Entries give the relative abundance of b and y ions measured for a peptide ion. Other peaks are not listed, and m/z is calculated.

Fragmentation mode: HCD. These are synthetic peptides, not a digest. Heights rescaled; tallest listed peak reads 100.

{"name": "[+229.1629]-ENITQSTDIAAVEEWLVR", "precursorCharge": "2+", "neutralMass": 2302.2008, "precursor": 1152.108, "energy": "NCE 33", "mzs": [175.119, 359.213, 473.256, 573.351, 586.340, 687.387, 702.393, 815.446, 831.436, 902.478, 1001.541, 1072.579, 1118.553, 1185.663, 1231.637, 1488.769], "intensities": [60, 60, 80, 80, 100, 80, 60, 60, 20, 20, 40, 40, 100, 80, 20, 40], "assignment": ["y1", "b1", "b2", "y4", "b3", "b4", "y5", "b5", "y6", "b6", "y8", "y9", "b8", "y10", "b9", "y13"]}

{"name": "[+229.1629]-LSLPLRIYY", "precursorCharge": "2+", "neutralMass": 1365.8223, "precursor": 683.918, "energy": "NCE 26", "mzs": [182.081, 343.254, 345.145, 430.286, 455.308, 511.850, 543.370, 593.381, 753.507, 824.466, 937.551, 1024.583], "intensities": [6, 63, 28, 21, 83, 31, 79, 100, 16, 75, 18, 95], "assignment": ["y1", "b1", "y2", "b2", "b6(2+)", "b7(2+)", "b3", "b8(2+)", "b5", "y6", "y7", "y8"]}

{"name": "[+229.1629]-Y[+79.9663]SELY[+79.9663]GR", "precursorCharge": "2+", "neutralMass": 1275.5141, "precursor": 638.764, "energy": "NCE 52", "mzs": [175.119, 232.140, 473.200, 475.170, 560.232, 588.254, 689.274, 802.359, 804.329], "intensities": [100, 42, 52, 17, 42, 17, 63, 8, 7], "assignment": ["y1", "y2", "b1", "y3", "b2", "y4", "b3", "b4", "y6"]}

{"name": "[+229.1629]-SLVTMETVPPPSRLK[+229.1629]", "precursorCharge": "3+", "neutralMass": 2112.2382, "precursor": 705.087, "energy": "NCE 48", "mzs": [317.202, 376.276, 415.276, 430.286, 463.803, 489.360, 512.329, 529.355, 612.387, 630.402, 761.443, 829.546, 890.485, 926.598, 991.533, 1023.651], "intensities": [85, 53, 5, 100, 19, 21, 15, 69, 26, 74, 24, 9, 22, 17, 5, 23], "assignment": ["b1", "y1", "y5(2+)", "b2", "y6(2+)", "y2", "y7(2+)", "b3", "y9(2+)", "b4", "b5", "y5", "b6", "y6", "b7", "y7"]}

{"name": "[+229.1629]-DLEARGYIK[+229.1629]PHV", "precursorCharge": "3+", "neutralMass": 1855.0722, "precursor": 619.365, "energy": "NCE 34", "mzs": [118.086, 255.145, 345.197, 352.198, 407.735, 436.245, 458.281, 493.305, 521.816, 574.319, 587.324, 635.385, 658.361, 699.906, 709.456, 752.948, 756.448, 814.462, 1042.625, 1147.631], "intensities": [2, 21, 34, 51, 21, 5, 10, 7, 5, 4, 65, 100, 7, 6, 11, 11, 29, 15, 8, 4], "assignment": ["y1", "y2", "b1", "y3", "b5(2+)", "b6(2+)", "b2", "y6(2+)", "y7(2+)", "b8(2+)", "b3", "y9(2+)", "b4", "y10(2+)", "y4", "b9(2+)", "y11(2+)", "b5", "y7", "b8"]}

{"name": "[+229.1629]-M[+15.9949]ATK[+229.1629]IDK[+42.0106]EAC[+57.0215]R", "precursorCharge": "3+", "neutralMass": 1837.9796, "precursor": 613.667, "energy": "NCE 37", "mzs": [175.119, 335.150, 353.171, 377.206, 406.187, 448.243, 453.778, 510.320, 535.229, 549.290, 567.833, 645.856, 652.886, 696.379, 705.335, 717.407, 731.898, 752.926, 820.362, 832.941, 933.446], "intensities": [70, 9, 1, 10, 64, 2, 10, 7, 9, 1, 39, 61, 9, 20, 100, 15, 73, 6, 13, 5, 9], "assignment": ["y1", "y2", "y5(2+)", "b1", "y3", "b2", "b4(2+)", "b5(2+)", "y4", "b3", "b6(2+)", "y8(2+)", "b7(2+)", "y9(2+)", "y5", "b8(2+)", "y10(2+)", "b9(2+)", "y6", "b10(2+)", "y7"]}

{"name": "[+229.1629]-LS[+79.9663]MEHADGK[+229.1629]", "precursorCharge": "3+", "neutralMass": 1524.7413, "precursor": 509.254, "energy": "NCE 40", "mzs": [343.254, 376.276, 378.714, 433.297, 454.201, 510.253, 548.324, 619.361, 756.420, 770.336, 885.463], "intensities": [11, 22, 22, 100, 3, 2, 98, 89, 7, 14, 2], "assignment": ["b1", "y1", "y5(2+)", "y2", "b5(2+)", "b2", "y3", "y4", "y5", "b4", "y6"]}

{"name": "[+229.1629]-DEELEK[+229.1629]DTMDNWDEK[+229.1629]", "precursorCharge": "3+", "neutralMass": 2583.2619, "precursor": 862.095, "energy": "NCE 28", "mzs": [345.197, 376.276, 505.318, 620.345, 659.351, 775.395, 832.908, 870.437, 889.930, 920.468, 1040.483], "intensities": [12, 25, 50, 12, 75, 12, 100, 12, 12, 38, 38], "assignment": ["b1", "y1", "y2", "y3", "b7(2+)", "b9(2+)", "b10(2+)", "y10(2+)", "b11(2+)", "y5", "b13(2+)"]}

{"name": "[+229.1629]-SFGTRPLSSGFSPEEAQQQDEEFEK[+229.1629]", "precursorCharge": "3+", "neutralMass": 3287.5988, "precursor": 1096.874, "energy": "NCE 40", "mzs": [317.202, 376.276, 389.724, 464.271, 505.318, 521.292, 610.335, 622.340, 652.387, 683.869, 727.385, 775.912, 778.441, 781.429, 840.433, 904.954, 910.472, 940.473, 1004.502, 1025.499, 1153.557, 1219.663, 1281.616, 1366.732, 1392.651, 1453.764, 1808.902], "intensities": [30, 100, 5, 13, 58, 14, 10, 11, 57, 12, 18, 6, 15, 34, 34, 30, 31, 12, 6, 30, 14, 7, 11, 7, 5, 10, 6], "assignment": ["b1", "y1", "b5(2+)", "b2", "y2", "b3", "b10(2+)", "b4", "y3", "b11(2+)", "b12(2+)", "b13(2+)", "b5", "y4", "b14(2+)", "b15(2+)", "y5", "b16(2+)", "b17(2+)", "y6", "y7", "b10", "y8", "b11", "b23(2+)", "b12", "b15"]}

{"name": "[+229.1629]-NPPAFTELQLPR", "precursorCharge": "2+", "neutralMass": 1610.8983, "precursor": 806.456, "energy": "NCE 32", "mzs": [175.119, 272.172, 344.213, 385.256, 441.266, 513.314, 586.327, 609.356, 626.398, 634.854, 755.441, 756.424, 856.489, 857.472, 986.514, 1003.557, 1074.594, 1099.599, 1171.647, 1227.657, 1268.700, 1340.741], "intensities": [4, 9, 100, 3, 9, 2, 6, 5, 12, 64, 4, 7, 6, 3, 12, 7, 5, 5, 23, 9, 91, 6], "assignment": ["y1", "y2", "b1", "y3", "b2", "y4", "y10(2+)", "b4", "y5", "y11(2+)", "y6", "b5", "y7", "b6", "b7", "y8", "y9", "b8", "y10", "b9", "y11", "b10"]}

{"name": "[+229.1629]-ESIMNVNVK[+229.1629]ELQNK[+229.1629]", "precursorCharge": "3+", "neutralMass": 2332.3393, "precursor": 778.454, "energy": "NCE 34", "mzs": [359.213, 376.276, 446.245, 490.319, 559.329, 609.385, 618.377, 658.919, 690.369, 715.940, 731.461, 737.429, 765.474, 801.950, 804.412, 822.496, 858.492, 860.504, 888.016, 903.481, 922.521, 979.543, 988.074, 1017.524], "intensities": [83, 100, 50, 50, 67, 50, 50, 50, 50, 33, 67, 83, 33, 83, 50, 33, 50, 50, 50, 33, 50, 17, 50, 17], "assignment": ["b1", "y1", "b2", "y2", "b3", "y6(2+)", "y3", "y7(2+)", "b4", "y8(2+)", "y4", "b9(2+)", "y9(2+)", "b10(2+)", "b5", "y10(2+)", "b11(2+)", "y5", "y11(2+)", "b6", "b12(2+)", "b13(2+)", "y13(2+)", "b7"]}

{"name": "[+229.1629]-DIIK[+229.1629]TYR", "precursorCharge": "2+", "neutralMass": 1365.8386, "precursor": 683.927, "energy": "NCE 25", "mzs": [175.119, 338.182, 345.197, 439.230, 458.281, 511.832, 571.365, 596.871, 796.488, 909.572, 928.623, 1022.656, 1029.671, 1192.734], "intensities": [21, 4, 17, 5, 6, 100, 7, 6, 4, 8, 3, 16, 4, 19], "assignment": ["y1", "y2", "b1", "y3", "b2", "y6(2+)", "b3", "b6(2+)", "y4", "y5", "b4", "y6", "b5", "b6"]}

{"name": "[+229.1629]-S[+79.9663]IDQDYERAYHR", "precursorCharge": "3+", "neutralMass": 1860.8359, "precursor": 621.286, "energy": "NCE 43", "mzs": [175.119, 238.124, 312.178, 351.693, 397.169, 475.241, 497.746, 546.278, 619.289, 625.280, 676.803], "intensities": [100, 2, 11, 7, 6, 10, 22, 14, 8, 5, 2], "assignment": ["y1", "y3(2+)", "y2", "y5(2+)", "b1", "y3", "y7(2+)", "y4", "y9(2+)", "b3", "y10(2+)"]}

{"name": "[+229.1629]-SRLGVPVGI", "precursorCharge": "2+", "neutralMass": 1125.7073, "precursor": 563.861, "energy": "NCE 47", "mzs": [132.102, 189.123, 288.192, 317.202, 322.208, 371.742, 385.245, 405.763, 420.269, 469.803, 473.303, 484.313, 498.314, 586.387, 643.409, 654.419, 742.477, 810.520, 839.530], "intensities": [29, 24, 10, 12, 69, 29, 33, 4, 100, 8, 18, 4, 6, 6, 45, 2, 37, 4, 6], "assignment": ["y1", "y2", "y3", "b1", "b4(2+)", "b5(2+)", "y4", "y8(2+)", "b6(2+)", "b7(2+)", "b2", "y5", "b8(2+)", "b3", "b4", "y7", "b5", "y8", "b6"]}